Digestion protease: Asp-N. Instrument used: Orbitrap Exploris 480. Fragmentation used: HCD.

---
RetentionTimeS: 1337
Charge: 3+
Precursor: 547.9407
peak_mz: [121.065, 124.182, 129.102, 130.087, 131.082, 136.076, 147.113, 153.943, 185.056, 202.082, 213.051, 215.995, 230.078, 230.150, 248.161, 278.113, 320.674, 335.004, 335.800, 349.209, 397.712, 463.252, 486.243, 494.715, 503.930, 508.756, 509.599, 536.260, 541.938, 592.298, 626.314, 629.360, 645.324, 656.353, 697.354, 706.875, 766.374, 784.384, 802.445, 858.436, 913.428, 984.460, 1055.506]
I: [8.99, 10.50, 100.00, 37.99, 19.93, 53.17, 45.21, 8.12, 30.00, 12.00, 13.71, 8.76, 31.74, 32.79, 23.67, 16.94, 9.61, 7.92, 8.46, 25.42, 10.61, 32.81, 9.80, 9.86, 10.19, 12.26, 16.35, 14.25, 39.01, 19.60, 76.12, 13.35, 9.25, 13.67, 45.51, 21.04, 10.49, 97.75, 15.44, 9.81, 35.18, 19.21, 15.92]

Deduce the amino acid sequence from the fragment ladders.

Precursor m/z = 547.9407, charge = 3+, neutral mass = 1640.800 Da.

Stepping through the y ions from the C-terminus, beginning from water plus a proton (19.018):
y1 147.113: +128.095 = K
y2 248.161: +101.048 = T
y3 349.209: +101.048 = T
y4 463.252: +114.043 = N
y5 626.314: +163.062 = Y
y6 697.354: +71.040 = A
y7 784.384: +87.030 = S
y8 913.428: +129.044 = E
y9 984.460: +71.032 = A
y10 1055.506: +71.046 = A
Delta (MH+ - last y): 586.30 = residues not identified by this step

b ions: N-terminus first, starting mass one proton (1.007):
b2 230.078: +229.071 = perhaps D + N (order unknown)
b? 858.436: +628.358 = residues not identified by this step

Across the two ladders, b 230.078 to the complement of y 1055.506: 357.23 = residues not identified by this step

Combined: (229.071 Da)(357.23 Da)AAESAYNTTK. These steps give only the mass of each gap.

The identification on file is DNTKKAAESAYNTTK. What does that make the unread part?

DN weighs 229.070, for the gap of 229.071.
TKK weighs 357.238, for the gap of 357.23.
Whole peptide: calculated 1640.801 Da, measured 1640.800.

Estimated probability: 0.99
What each peak is:
129.102: y1-18
130.087: y1-17
136.076: Y immonium
147.113: y1
202.082: a2
213.051: b2-17
230.078: b2
230.150: y2-18
248.161: y2
278.113: int. YN
320.674: b6-18^2+
349.209: y3
463.252: y4
508.756: b10^2+
509.599: y14^3+
541.938: p-18^3+
592.298: y11^2+
626.314: y5
656.353: y12^2+
697.354: y6
706.875: y13^2+
766.374: y7-18
784.384: y7
858.436: b8
913.428: y8
984.460: y9
1055.506: y10